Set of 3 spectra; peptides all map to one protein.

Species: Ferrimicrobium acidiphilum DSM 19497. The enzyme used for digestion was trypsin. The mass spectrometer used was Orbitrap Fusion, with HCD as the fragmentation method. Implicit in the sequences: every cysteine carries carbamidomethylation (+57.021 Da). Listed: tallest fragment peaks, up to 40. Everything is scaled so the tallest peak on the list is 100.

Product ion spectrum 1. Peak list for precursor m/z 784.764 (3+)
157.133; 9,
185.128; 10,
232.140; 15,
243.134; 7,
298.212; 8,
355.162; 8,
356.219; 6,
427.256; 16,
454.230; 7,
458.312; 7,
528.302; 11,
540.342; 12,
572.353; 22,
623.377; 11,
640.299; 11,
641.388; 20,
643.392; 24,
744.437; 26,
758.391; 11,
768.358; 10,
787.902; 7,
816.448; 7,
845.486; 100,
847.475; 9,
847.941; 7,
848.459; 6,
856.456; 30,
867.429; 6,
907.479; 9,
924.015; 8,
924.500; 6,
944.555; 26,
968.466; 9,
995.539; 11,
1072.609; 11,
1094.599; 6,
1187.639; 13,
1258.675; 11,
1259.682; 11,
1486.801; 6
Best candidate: ALLELTPQEVADQVTTANLLGR [0.99]
Peaks accounted for: 157.133 -> a2 | 185.128 -> b2 | 232.140 -> y2 | 243.134 -> int(LE) | 298.212 -> b3 | 355.162 -> int(PQE) | 356.219 -> int(LLE) | 427.256 -> b4 | 454.230 -> int(PQEV) | 458.312 -> y4 | 528.302 -> y10-NH3++ | 540.342 -> b5 | 572.353 -> y5 | 623.377 -> b6-H2O | 640.299 -> int(PQEVAD) | 641.388 -> b6 | 643.392 -> y6 | 744.437 -> y7 | 845.486 -> y8 | 847.941 -> y16-NH3++ | 856.456 -> y16++ | 944.555 -> y9 | 995.539 -> b9 | 1072.609 -> y10 | 1094.599 -> b10 | 1187.639 -> y11 | 1258.675 -> y12 | 1259.682 -> y12 iso1 | 1486.801 -> y14

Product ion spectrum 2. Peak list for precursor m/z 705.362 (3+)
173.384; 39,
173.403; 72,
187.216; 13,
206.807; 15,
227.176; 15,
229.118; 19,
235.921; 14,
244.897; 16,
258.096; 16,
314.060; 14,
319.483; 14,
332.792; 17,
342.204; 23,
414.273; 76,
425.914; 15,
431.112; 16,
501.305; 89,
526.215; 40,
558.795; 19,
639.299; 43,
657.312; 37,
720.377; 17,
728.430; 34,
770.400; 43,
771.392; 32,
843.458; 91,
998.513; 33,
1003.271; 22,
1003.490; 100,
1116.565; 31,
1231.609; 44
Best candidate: EADLDLLLDLCDNISPGIK [0.99]
Peaks accounted for: 227.176 -> int(LL) | 229.118 -> int(DL) | 342.204 -> int(LDL) | 414.273 -> y4 | 501.305 -> y5 | 526.215 -> b5-H2O | 558.795 -> y10++ | 639.299 -> b6-H2O | 657.312 -> b6 | 720.377 -> y13-H2O++ | 728.430 -> y7 | 770.400 -> b7 | 843.458 -> y8 | 998.513 -> b9 | 1003.490 -> y9 | 1116.565 -> y10 | 1231.609 -> y11

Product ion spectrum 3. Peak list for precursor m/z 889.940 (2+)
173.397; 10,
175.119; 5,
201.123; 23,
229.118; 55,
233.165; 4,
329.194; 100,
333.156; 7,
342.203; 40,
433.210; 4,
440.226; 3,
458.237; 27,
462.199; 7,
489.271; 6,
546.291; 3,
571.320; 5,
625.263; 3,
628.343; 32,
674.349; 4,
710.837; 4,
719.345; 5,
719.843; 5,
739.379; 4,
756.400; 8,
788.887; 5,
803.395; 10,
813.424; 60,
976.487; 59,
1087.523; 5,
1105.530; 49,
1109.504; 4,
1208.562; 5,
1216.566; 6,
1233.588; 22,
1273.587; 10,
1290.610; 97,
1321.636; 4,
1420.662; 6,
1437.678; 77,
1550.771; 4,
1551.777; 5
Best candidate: DLIFGQEYGQGLEPGR [0.99]
Peaks accounted for: 175.119 -> y1 | 201.123 -> a2 | 229.118 -> b2 | 329.194 -> y3 | 333.156 -> int(FGQ) | 342.203 -> b3 | 440.226 -> y4-H2O | 458.237 -> y4 | 462.199 -> int(FGQE) | 489.271 -> b4 | 546.291 -> b5 | 571.320 -> y5 | 628.343 -> y6 | 674.349 -> b6 | 719.345 -> y13++ | 719.843 -> y13++ iso1 | 739.379 -> y7-NH3 | 756.400 -> y7 | 803.395 -> b7 | 813.424 -> y8 | 976.487 -> y9 | 1087.523 -> y10-H2O | 1105.530 -> y10 | 1208.562 -> b11 | 1216.566 -> y11-NH3 | 1233.588 -> y11 | 1273.587 -> y12-NH3 | 1290.610 -> y12 | 1321.636 -> b12 | 1420.662 -> y13-NH3 | 1437.678 -> y13 | 1550.771 -> y14 | 1551.777 -> y14 iso1

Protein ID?
NADH-quinone oxidoreductase subunit 1 (nqo1, A0A0D8FWY3).

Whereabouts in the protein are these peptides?
ALLELTPQEVADQVTTANLLGR (33-54), DLIFGQEYGQGLEPGR (263-278), EADLDLLLDLCDNISPGIK (371-389).

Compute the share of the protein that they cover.
Residue count: 57 covered of 431 total (13%).